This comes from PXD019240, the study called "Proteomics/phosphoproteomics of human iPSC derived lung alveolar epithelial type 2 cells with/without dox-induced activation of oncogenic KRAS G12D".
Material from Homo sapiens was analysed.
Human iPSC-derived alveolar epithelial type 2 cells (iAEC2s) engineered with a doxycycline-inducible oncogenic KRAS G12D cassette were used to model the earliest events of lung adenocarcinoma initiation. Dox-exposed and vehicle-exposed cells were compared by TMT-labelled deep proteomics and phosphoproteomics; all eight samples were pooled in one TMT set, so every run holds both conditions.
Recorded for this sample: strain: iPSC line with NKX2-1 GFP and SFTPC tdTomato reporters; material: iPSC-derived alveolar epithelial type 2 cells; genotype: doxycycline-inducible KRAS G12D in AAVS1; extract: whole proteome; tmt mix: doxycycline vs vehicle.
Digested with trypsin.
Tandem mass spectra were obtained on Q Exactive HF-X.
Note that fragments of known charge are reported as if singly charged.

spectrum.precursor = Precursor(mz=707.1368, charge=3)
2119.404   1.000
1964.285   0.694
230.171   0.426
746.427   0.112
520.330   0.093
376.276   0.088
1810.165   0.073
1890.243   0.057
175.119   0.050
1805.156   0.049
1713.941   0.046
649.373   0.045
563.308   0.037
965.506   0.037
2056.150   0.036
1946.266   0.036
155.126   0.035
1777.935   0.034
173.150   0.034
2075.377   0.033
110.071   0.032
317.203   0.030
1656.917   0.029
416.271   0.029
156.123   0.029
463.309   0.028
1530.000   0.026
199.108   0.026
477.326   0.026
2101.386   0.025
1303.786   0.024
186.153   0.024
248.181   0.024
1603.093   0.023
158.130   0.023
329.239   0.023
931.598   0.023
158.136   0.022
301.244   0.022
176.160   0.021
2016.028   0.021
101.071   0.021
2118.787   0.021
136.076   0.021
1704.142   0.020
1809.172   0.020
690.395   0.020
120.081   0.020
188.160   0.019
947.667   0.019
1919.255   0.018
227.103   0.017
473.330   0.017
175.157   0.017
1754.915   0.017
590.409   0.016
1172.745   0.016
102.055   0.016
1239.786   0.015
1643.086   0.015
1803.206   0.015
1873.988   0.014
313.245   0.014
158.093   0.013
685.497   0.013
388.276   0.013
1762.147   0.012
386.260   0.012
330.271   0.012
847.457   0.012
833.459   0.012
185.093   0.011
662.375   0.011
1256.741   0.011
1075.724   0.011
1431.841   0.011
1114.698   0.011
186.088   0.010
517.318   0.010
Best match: [TMT6plex]-SVTGK[TMT6plex]IQK[TMT6plex]LTK[TMT6plex]
Conf.: 90%
Chemical formula: C85[13C]16H179N19[15N]4O24
Precursor error: -1.2 ppm
Share of listed intensity explained: 44%
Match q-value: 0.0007
Protein match: SWI/SNF-related matrix-associated actin-dependent regulator of chromatin subfamily A member 4 (SMARCA4, P51532)
Location: 492-502
Precursor neutral mass: 2118.389 Da
Residues whose order the peaks leave open: G4-K5
Annotation:
101.071 → immonium Q
230.171 → whole tag
317.203 → b1
376.276 → y1
388.276 → a2
416.271 → b2
477.326 → y2
517.318 → b3
590.409 → y3
931.598 → b5
947.667 → y4
1075.724 → y5
1172.745 → b7
1530.000 → b8
1603.093 → y8
1643.086 → b9
1704.142 → y9
1803.206 → y10
2119.404 → precursor